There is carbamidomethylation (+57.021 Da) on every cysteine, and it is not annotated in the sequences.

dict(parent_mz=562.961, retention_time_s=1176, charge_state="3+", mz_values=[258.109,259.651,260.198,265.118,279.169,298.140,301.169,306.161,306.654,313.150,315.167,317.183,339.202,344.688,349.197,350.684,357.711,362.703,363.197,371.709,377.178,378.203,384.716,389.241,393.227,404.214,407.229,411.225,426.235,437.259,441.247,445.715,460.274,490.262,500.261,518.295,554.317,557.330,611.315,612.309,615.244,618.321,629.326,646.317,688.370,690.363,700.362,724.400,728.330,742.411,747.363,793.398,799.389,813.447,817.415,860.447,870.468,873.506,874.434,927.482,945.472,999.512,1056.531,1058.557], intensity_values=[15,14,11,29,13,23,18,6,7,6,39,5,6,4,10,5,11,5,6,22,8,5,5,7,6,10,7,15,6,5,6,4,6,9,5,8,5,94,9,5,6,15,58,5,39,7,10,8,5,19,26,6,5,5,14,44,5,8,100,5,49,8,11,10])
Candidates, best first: {"TSKSPQLAGEMPAELK": 0.99}
Formula: C72H123N19O25S; Share of listed intensity explained: 68%; Backbone bonds with an ion: 11 of 15; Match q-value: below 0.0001; Precursor neutral mass: 1685.861 Da
Peak labels: 260.198 y2, 389.241 y3, 460.274 y4, 557.330 y5, 279.169 y5²⁺, 688.370 y6, 344.688 y6²⁺, 817.415 y7, 874.434 y8, 945.472 y9, 1058.557 y10, 317.183 b3, 404.214 b4, 629.326 b6, 315.167 b6²⁺, 742.411 b7, 371.709 b7²⁺, 813.447 b8, 407.229 b8²⁺, 870.468 b9, 999.512 b10, 500.261 b10²⁺, 611.315 b6-H2O, 306.161 b6-H2O²⁺, 306.654 b6-NH3²⁺, 724.400 b7-H2O, 362.703 b7-H2O²⁺, 363.197 b7-NH3²⁺, 258.109 AGE internal, 298.140 PAE internal, 313.150 SPQ internal, 339.202 PQL internal, 411.225 PAEL internal, 426.235 SPQL internal, 441.247 KSPQ internal

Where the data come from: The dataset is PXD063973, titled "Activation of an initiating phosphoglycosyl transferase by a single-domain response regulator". Origin (species): Myxococcus xanthus DK 1622. Sample conditions: strain: DK1622 background; material: cells. Peptides were generated by digestion with trypsin. The measurements used Orbitrap Exploris 480 as the mass spectrometer and HCD for fragmentation.